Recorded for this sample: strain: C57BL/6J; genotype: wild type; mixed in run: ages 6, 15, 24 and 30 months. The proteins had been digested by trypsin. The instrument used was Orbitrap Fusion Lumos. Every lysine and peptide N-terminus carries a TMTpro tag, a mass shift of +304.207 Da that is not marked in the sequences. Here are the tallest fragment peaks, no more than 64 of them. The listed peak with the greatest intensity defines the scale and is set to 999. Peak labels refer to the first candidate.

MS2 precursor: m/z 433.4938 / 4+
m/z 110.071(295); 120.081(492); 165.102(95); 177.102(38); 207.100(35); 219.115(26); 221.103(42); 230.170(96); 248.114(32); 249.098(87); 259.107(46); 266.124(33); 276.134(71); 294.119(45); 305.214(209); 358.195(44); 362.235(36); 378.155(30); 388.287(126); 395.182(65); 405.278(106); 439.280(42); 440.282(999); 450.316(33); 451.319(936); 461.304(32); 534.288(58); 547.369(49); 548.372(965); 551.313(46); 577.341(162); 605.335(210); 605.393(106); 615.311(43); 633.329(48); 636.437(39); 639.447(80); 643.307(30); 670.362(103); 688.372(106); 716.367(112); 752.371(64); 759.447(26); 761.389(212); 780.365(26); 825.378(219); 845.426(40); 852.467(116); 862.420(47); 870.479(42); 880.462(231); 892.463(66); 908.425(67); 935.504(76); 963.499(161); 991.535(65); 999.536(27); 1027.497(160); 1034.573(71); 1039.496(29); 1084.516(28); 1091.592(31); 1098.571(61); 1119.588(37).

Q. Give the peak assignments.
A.
* 451.32 = y1
* 548.37 = y2
* 605.39 = y3
* 880.46 = b4
* 1027.50 = b5
* 963.50 = b5-CH4SO
* 1119.59 = b7-CH4SO
* 852.47 = a4
* 110.07 = imm. H
* 120.08 = imm. F
* 305.21 = cleaved tag

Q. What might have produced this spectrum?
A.
  FQHYM[+15.9949]VGPK, probable, 95%